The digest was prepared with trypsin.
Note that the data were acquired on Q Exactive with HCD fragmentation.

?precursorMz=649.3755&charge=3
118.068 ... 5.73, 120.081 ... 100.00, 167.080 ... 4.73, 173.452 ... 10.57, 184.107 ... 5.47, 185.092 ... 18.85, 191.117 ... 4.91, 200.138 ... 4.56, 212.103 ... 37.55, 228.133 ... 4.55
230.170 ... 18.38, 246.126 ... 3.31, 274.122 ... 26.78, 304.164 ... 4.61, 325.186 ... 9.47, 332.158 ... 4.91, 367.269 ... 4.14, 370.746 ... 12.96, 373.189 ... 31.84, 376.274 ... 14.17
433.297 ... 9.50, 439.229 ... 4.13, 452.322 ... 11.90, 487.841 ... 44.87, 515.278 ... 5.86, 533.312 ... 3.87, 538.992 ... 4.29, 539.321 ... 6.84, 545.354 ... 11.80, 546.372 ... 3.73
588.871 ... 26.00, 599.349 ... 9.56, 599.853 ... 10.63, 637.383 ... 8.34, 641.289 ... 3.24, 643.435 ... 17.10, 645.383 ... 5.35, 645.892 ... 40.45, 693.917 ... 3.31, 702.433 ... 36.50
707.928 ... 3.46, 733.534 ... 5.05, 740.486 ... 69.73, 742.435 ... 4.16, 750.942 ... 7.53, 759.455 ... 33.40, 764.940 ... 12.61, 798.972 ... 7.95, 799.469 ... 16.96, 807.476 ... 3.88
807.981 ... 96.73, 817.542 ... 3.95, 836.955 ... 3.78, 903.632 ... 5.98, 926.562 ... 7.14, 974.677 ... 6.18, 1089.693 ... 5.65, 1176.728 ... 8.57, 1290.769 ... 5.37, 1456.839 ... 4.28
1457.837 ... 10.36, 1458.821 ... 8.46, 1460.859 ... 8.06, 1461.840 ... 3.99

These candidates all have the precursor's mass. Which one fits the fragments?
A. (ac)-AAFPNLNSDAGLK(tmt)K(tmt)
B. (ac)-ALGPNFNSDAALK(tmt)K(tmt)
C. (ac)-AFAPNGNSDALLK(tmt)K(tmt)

A, namely (ac)-AAFPNLNSDAGLK(tmt)K(tmt).

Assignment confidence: 0.99
Assigned peaks:
  120.081 Imm-F
  167.080 b2-H2O
  184.107 internal PN-CO
  185.092 b2
  200.138 internal NL-CO
  212.103 internal PN
  228.133 internal NL
  230.170 whole tag
  304.164 a3
  325.186 internal PNL
  332.158 b3
  367.269 y2++
  376.274 y1
  439.229 internal PNLN
  452.322 y4++
  487.841 y5++
  538.992 y11+++
  539.321 y11+++ isotope
  545.354 y6++
  588.871 y7++
  637.383 y8-NH3++
  641.289 internal PNLNSD
  645.892 y8++
  693.917 y9-NH3++
  702.433 y9++
  733.534 y2
  750.942 y10-NH3++
  759.455 y10++
  798.972 y11-H2O++
  799.469 y11-NH3++
  807.981 y11++
  903.632 y4
  974.677 y5
  1089.693 y6
  1176.728 y7
  1290.769 y8